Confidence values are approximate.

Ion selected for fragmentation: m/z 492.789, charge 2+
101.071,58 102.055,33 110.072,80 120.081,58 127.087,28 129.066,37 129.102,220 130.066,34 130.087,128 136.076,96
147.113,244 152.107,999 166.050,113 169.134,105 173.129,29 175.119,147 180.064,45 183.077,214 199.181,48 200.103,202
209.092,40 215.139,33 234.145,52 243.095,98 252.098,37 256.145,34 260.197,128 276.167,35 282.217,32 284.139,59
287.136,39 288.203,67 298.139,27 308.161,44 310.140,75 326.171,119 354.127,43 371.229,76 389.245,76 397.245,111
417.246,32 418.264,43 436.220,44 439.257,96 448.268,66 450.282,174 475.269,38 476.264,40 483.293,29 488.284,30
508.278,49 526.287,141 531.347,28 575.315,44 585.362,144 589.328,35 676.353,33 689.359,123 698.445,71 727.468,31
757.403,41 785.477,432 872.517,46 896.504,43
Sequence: AQSLK(+68.03)EIK, confident, 99%
Elemental formula: C44H77N11O14
Share of listed intensity explained: 41%
Backbone bonds with an ion: 5 of 7
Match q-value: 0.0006
From protein: Isoleucine--tRNA ligase (ileS, Q8XA49)
Neutral mass: 983.563 Da
Stretches of unproven order: A1-Q2, K5-E6
Assigned peaks:
101.071,58 [imm(Q)] 102.055,33 [imm(E)] 110.072,80 [?] 120.081,58 [?] 127.087,28 [?] 129.066,37 [?] 129.102,220 [y1-H2O] 130.066,34 [?] 130.087,128 [y1-NH3] 136.076,96 [?]
147.113,244 [y1] 152.107,999 [?] 166.050,113 [?] 169.134,105 [?] 173.129,29 [?] 175.119,147 [?] 180.064,45 [?] 183.077,214 [b2-NH3] 199.181,48 [?] 200.103,202 [b2]
209.092,40 [?] 215.139,33 [?] 234.145,52 [?] 243.095,98 [?] 252.098,37 [?] 256.145,34 [?] 260.197,128 [y2] 276.167,35 [?] 282.217,32 [?] 284.139,59 [?]
287.136,39 [b3] 288.203,67 [?] 298.139,27 [?] 308.161,44 [?] 310.140,75 [?] 326.171,119 [?] 354.127,43 [?] 371.229,76 [y3-H2O] 389.245,76 [?] 397.245,111 [SLK(+68.03) internal]
417.246,32 [?] 418.264,43 [?] 436.220,44 [?] 439.257,96 [LK(+68.03)E internal] 448.268,66 [y7-H2O^2] 450.282,174 [?] 475.269,38 [?] 476.264,40 [?] 483.293,29 [?] 488.284,30 [?]
508.278,49 [?] 526.287,141 [SLK(+68.03)E internal] 531.347,28 [?] 575.315,44 [?] 585.362,144 [y4] 589.328,35 [?] 676.353,33 [?] 689.359,123 [?] 698.445,71 [y5] 727.468,31 [?]
757.403,41 [?] 785.477,432 [y6] 872.517,46 [?] 896.504,43 [y7-NH3]

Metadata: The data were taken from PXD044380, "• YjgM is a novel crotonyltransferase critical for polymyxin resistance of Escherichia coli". The origin of the sample is Escherichia coli. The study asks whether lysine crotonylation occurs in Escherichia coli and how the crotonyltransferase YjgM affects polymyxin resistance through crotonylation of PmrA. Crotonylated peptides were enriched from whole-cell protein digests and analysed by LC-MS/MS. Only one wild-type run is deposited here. The sample: material: whole-cell protein; genotype: wild type; extract: crotonyl-lysine peptide enrichment. Proteolysis: trypsin. Fragment spectra were generated by HCD and measured on Q Exactive.